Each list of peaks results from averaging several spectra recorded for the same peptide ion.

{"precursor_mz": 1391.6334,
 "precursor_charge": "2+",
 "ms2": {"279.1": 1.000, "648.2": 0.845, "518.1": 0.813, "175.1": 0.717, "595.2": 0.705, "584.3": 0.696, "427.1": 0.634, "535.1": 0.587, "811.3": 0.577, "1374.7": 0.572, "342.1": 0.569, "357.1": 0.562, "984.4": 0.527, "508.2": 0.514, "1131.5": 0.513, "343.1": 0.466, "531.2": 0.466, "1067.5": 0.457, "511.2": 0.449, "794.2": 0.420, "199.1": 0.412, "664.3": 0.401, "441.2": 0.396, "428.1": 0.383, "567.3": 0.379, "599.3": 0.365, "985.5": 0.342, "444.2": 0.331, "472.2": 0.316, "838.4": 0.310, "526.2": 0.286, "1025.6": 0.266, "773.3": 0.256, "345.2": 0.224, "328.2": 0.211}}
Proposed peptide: MM(+15.99)AANLYIDQIEELM(+15.99)FELSM(+15.99)WR
Chance of being right: 40%
Could also be: M(+15.99)MAANLYIDQIEELM(+15.99)FELSM(+15.99)WR, 25%; MM(+15.99)AANLYIDQIEELM(+15.99)FELSMW(+15.99)R, 15%; M(+15.99)MAANLYIDQIEELM(+15.99)FELSMW(+15.99)R, 10%
From protein: Phosphoenolpyruvate carboxylase 1 (PEP1, P04711); Location: 313-334; Taxon: Zea mays
Matched peaks for the first candidate:
175.1  y1
279.1  b2
508.2  y3
518.1  b5-NH3
535.1  b5
595.2  y4
648.2  b6
811.3  b7
984.4  y7
985.5  y7 isotope
1131.5  y8

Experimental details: The sample is from Zea mays. Fragmentation: HCD. Low-resolution MS/MS; allow 0.5 m/z on fragment masses.